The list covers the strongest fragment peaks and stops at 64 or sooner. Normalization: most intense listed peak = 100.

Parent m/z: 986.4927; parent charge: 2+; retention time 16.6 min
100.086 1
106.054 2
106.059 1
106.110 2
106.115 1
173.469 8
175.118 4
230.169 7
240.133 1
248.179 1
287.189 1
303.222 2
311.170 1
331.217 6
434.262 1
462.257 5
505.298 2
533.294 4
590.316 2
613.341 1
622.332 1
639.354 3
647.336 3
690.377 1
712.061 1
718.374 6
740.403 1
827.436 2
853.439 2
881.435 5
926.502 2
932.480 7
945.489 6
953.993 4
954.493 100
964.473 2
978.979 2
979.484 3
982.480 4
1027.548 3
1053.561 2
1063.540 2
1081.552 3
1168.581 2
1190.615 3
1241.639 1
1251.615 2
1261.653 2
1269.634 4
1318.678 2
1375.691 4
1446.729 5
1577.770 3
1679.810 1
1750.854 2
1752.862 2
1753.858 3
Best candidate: [TMT6plex]-TMAGGAYTVSTPAAAAM[Oxidation]R
Certainty: 99%
Modifications: a TMT 6/10/11-plex tag on the N-terminus and oxidation on M17
Monoisotopic mass: 1970.9757 Da
Share of listed intensity explained: 80%
Protein's organism: Chaetomium thermophilum
Neutral mass: 1970.971 Da
Peak annotations:
100.086 1 unassigned
106.054 2 unassigned
106.059 1 unassigned
106.110 2 unassigned
106.115 1 unassigned
173.469 8 unassigned
175.118 4 y1
230.169 7 tag ion
240.133 1 internal-PAA
248.179 1 unassigned
287.189 1 unassigned
303.222 2 a1
311.170 1 internal-PAAA
331.217 6 b1
434.262 1 a2
462.257 5 b2
505.298 2 a3
533.294 4 b3
590.316 2 b4
613.341 1 unassigned
622.332 1 unassigned
639.354 3 y7-CH4SO
647.336 3 b5
690.377 1 a6
712.061 1 unassigned
718.374 6 b6
740.403 1 y8-CH4SO
827.436 2 y9-CH4SO
853.439 2 a7
881.435 5 b7
926.502 2 y10-CH4SO
932.480 7 unassigned
945.489 6 unassigned
953.993 4 unassigned
954.493 100 a8
964.473 2 b8-H2O
978.979 2 unassigned
979.484 3 unassigned
982.480 4 b8
1027.548 3 y11-CH4SO
1053.561 2 a9
1063.540 2 b9-H2O
1081.552 3 b9
1168.581 2 b10
1190.615 3 y12-CH4SO
1241.639 1 a11
1251.615 2 b11-H2O
1261.653 2 y13-CH4SO
1269.634 4 b11
1318.678 2 y14-CH4SO
1375.691 4 y15-CH4SO
1446.729 5 y16-CH4SO
1577.770 3 y17-CH4SO
1679.810 1 unassigned
1750.854 2 unassigned
1752.862 2 unassigned
1753.858 3 unassigned

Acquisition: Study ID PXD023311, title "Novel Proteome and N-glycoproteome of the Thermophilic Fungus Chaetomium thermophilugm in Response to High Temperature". The specimen is from Thermochaetoides thermophila. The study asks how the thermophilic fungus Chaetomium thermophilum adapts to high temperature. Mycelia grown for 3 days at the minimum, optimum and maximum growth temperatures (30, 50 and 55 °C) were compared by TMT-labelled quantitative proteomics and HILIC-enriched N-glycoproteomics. Sample conditions: strain: CGMCC 3.17990; material: mycelium; medium: CCM medium; time: 3 days growth; temperature: 30, 50 and 55 °C mixed in one TMT set; fraction: 2. The peptides come from proteins digested with trypsin. Fragmentation: HCD; instrument: Q Exactive Plus.